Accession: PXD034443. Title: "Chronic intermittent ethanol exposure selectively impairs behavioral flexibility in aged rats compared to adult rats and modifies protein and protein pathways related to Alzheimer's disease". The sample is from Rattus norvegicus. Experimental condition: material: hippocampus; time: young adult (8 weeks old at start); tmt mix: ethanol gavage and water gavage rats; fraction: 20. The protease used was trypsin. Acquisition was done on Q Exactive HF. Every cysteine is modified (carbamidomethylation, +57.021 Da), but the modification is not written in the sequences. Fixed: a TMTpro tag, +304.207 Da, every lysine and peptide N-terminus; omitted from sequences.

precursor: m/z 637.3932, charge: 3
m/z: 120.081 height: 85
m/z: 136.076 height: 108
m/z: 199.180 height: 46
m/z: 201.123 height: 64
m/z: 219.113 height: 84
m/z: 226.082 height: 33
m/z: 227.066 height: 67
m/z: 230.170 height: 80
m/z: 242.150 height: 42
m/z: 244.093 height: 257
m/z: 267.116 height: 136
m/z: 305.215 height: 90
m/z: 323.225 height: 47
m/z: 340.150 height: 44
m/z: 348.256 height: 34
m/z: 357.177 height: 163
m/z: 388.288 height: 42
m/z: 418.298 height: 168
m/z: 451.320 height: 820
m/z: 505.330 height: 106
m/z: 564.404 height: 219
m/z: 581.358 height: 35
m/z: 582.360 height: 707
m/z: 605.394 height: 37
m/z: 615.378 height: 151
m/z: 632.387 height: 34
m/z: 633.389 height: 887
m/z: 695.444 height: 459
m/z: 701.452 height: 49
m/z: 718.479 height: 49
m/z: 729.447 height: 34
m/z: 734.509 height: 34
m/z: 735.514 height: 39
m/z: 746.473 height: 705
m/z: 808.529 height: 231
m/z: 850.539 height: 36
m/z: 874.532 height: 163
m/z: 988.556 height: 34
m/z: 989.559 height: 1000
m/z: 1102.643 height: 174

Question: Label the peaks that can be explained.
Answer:
int QI 242.150
int QD 244.093
cleaved tag 305.215
int IQD 357.177
b1 418.298
y1 451.320
b2 505.330
y2 582.360
a3 605.394
b3-H2O 615.378
b3 633.389
y3 695.444
a4 718.479
b4-NH3 729.447
b4 746.473
y4 808.529
b5 874.532
b6 989.559
b7 1102.643

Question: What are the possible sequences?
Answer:
- LSQIQDILLMK (99%)

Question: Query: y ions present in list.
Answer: y1, y2, y3 and y4.

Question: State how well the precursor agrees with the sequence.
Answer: Theoretical m/z = 637.3929, thus error = +0.5 ppm.